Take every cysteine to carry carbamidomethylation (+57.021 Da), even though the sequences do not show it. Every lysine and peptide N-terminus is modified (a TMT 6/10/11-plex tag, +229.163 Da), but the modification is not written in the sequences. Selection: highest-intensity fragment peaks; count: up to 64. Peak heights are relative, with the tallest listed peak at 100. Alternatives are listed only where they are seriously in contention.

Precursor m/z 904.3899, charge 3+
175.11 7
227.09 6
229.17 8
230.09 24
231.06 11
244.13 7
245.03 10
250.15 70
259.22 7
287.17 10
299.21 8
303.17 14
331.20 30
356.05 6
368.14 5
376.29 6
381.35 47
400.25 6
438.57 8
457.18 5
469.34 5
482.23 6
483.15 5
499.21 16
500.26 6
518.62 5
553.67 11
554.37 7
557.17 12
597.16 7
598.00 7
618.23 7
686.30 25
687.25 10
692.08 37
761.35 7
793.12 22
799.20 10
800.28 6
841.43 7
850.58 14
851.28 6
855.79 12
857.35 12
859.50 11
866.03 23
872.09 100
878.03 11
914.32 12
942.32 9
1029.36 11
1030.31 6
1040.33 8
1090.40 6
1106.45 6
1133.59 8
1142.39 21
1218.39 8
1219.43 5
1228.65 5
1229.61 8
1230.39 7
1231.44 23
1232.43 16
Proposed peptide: TPEELDDSDFETEDFDVRS(ph)R
Match confidence: very strong
Mods: phosphorylation on S19; Molecular formula: C108[13C]4H169N27[15N]O48P; Monoisotopic mass: 2710.1486 Da; Share of listed intensity explained: 63%; Protein match: Catenin alpha-1 (CTNNA1, P35221); Order not fixed by the main ion series: S8-D9, F10-D16, V17-S19
Annotated peaks:
y1	175.11
y4	597.16
y4++	299.21
y18++	1142.39
b1	331.20
b3	557.17
b4	686.30
b5	799.20
b6	914.32
b7	1029.36
b9	1231.44
y2-H3PO4	244.13
y4-H3PO4	499.21
y4-H3PO4++	250.15
y6-H3PO4	761.35
y6-H3PO4++	381.35
y7-H3PO4++	438.57
y9-H3PO4	1106.45
y9-H3PO4++	553.67
y10-H3PO4++	618.23
y11-H3PO4++	692.08
a1	303.17
parent-H3PO4+++	872.09
y4-H3PO4 isotope	500.26
b4 isotope	687.25
b5 isotope	800.28
b7 isotope	1030.31
b9 isotope	1232.43

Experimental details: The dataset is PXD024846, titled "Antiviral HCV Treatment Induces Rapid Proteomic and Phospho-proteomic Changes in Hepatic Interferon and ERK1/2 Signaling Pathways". The sample analysed here came from Homo sapiens. Recorded for this sample: material: liver biopsy; clinical group: chronic hepatitis C virus infection; treatment: before and after direct-acting antiviral therapy mixed in TMT plex. The mass spectrometer used for acquisition was Orbitrap Fusion. MS2 resolution: low (0.5 m/z tolerance).